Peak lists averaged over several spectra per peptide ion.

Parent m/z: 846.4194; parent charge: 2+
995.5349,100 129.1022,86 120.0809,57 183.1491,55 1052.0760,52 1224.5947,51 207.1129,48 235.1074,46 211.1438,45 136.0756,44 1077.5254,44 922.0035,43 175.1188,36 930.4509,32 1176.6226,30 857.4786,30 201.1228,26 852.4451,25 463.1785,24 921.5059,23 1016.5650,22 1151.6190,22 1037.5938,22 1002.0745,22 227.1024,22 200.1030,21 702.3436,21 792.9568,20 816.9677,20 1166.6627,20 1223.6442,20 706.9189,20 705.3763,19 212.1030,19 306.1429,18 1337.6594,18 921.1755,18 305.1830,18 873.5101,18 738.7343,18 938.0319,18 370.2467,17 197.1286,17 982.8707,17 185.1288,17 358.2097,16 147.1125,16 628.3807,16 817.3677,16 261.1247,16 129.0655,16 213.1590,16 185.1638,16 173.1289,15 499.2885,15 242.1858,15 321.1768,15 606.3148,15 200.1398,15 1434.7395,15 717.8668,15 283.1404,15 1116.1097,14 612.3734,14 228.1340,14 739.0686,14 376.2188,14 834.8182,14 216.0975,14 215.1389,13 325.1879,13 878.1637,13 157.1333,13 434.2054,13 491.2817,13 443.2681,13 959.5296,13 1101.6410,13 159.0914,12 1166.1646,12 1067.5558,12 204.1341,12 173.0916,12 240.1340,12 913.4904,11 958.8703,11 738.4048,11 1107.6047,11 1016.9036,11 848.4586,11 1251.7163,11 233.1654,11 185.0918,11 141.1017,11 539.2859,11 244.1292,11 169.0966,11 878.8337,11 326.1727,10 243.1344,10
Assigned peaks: imm. F (120.08); b2+ (129.07); y1-H2O+ (129.10); imm. Y (136.08); y1+ (147.11); y2+ (204.13); y3+ (305.18); y4-H2O+ (358.21); y4+ (376.22); y5+ (539.29); y6+ (702.34); y12++ (717.87); y7+ (817.37); y8+ (930.45); y9+ (1077.53); y10+ (1224.59); y11+ (1337.66); y12+ (1434.74)
Top hit: GAEPLFFLDYYATGK 0.99
Formula: C82H114N16O23
Calculated mass: 1690.8243 Da
Matched intensity: 24%

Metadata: Taxonomy: Escherichia coli. Fragmentation method: HCD.